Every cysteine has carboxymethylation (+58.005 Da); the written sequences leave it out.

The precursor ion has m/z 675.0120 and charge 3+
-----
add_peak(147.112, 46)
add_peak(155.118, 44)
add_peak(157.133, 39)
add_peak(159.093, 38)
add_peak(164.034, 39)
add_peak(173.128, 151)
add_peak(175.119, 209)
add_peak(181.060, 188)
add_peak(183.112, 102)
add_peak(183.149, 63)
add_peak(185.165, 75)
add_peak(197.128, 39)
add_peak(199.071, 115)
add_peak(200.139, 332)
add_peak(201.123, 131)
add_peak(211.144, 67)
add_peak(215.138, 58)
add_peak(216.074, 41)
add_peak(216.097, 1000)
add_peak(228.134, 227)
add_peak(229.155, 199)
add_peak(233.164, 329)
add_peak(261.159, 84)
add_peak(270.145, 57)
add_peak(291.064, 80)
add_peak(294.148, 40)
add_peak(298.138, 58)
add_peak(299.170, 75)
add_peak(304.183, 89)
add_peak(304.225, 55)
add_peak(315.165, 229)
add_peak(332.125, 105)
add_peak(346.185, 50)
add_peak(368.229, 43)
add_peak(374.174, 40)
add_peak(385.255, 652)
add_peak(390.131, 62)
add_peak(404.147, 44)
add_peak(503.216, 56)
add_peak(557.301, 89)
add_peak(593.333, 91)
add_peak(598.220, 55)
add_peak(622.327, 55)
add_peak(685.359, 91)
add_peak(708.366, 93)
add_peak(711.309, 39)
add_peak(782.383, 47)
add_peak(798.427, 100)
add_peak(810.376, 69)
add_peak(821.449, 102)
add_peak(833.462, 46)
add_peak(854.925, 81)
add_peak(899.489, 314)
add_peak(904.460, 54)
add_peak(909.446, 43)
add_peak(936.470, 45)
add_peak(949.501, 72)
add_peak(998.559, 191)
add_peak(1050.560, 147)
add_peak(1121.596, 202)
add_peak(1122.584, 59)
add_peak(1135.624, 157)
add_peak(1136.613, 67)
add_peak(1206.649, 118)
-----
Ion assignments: 175.119 y1 | 385.255 y3 | 557.301 y5 | 685.359 y6 | 899.489 y8 | 998.559 y9 | 1135.624 y10 | 1206.649 y11 | 854.925 y15^2 | 904.460 y16^2 | 216.097 b2 | 315.165 b3 | 368.229 y3-17 | 199.071 b2-17 | 298.138 b3-17 | 173.128 internal VT-28 | 183.112 internal VT-18 | 183.149 internal PL-28 | 197.128 internal TL-18 | 200.139 internal QV-28 | 201.123 internal VT | 211.144 internal PL | 215.138 internal TL | 228.134 internal QV | 291.064 internal CE | 299.170 internal LQG | 374.174 internal VIC | 390.131 internal CEV | 404.147 internal ICE | 503.216 internal VICE
Sequence: SQVICEVAHVTLQGDPLR, probability 99%
Molecular formula: C86H143N25O29S
Matched intensity: 63%
Cleavages seen: 10 of 17
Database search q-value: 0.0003
Precursor neutral mass: 2022.014 Da
Order not shown by the fragments: S1-Q2, I4-V7, T11-L12, G14-D15, P16-L17

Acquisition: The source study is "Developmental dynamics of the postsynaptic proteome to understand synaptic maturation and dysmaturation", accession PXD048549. Species in the dataset: Callithrix jacchus and Mus musculus. Recorded for this sample: health: normal; time: adult; extract: postsynaptic density fraction. Digest: trypsin. Instrument: Q Exactive HF-X, HCD.